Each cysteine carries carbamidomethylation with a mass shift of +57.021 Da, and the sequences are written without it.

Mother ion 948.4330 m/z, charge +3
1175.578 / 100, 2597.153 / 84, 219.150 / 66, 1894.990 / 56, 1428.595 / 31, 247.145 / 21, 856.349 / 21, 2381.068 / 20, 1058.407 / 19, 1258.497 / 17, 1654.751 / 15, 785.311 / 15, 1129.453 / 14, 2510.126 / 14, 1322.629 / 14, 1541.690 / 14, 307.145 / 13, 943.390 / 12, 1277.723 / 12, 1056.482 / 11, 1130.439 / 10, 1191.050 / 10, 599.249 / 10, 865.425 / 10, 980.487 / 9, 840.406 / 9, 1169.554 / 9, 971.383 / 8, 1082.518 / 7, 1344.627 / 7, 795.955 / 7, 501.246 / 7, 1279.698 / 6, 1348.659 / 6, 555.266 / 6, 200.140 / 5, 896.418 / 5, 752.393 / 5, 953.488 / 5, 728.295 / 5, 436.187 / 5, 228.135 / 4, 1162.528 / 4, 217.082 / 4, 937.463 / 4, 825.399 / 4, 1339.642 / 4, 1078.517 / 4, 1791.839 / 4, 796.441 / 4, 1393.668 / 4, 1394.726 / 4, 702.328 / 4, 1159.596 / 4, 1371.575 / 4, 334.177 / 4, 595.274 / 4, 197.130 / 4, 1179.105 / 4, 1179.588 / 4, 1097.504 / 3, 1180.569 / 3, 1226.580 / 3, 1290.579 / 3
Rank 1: FVSEGCSATLHILGLEASDAGEYECK (0.99)
Molecular formula: C121H187N31O44S2; Theoretical neutral mass: 2842.2790 Da; Bond coverage: 20 of 25; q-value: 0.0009
Peak labels: 217.082: internal SE; 219.150: a2; 247.145: b2; 307.145: y2; 334.177: b3; 436.187: y3; 595.274: b11(2+); 599.249: y4; 728.295: y5; 785.311: y6; 856.349: y7; 896.418: y16(2+); 971.383: y8; 1058.407: y9; 1082.518: y20(2+); 1129.453: y10; 1162.528: y21(2+); 1191.050: y22(2+); 1258.497: y11; 1290.579: y24-NH3(2+); 1371.575: y12; 1428.595: y13; 1541.690: y14; 1654.751: y15; 1791.839: y16; 2381.068: y22; 2510.126: y23; 2597.153: y24

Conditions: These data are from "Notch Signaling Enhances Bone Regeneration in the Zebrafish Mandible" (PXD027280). The biological source of the sample is Danio rerio. Sample details: material: regenerating mandible tissue. The sample was digested using trypsin. Analysis was carried out on Q Exactive HF. Where isotope peaks gave a fragment's charge, it was converted to its singly charged m/z.